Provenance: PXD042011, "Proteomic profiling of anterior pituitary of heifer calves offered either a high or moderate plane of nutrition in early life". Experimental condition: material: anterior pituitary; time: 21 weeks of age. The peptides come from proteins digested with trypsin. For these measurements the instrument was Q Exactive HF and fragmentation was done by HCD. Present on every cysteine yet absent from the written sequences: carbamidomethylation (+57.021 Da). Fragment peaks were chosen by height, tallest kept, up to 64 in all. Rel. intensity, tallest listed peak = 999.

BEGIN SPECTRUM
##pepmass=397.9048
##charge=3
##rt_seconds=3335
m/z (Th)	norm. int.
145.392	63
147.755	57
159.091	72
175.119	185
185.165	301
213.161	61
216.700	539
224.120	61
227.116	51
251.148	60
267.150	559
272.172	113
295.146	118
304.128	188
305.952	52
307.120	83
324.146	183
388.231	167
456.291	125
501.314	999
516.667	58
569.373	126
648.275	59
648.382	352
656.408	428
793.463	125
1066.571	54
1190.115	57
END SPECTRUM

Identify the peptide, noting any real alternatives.
IVWHSLALPR
Chance of being right: 99%

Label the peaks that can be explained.
- 656.408: y6
- 185.165: a2
- 175.119: y1
- 388.231: y7-18^2+
- 569.373: y5
- 793.463: y7
- 456.291: y4
- 272.172: y2
- 159.091: Imm-W
- 213.161: b2

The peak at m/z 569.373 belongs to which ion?
m/z 569.373 is labelled y5, which refers to the last 5 residues (LALPR), charge 1+.

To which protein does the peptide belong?
BBSome complex member BBS5 (BBS5, A0AAF6DLZ6), residues 57 to 66.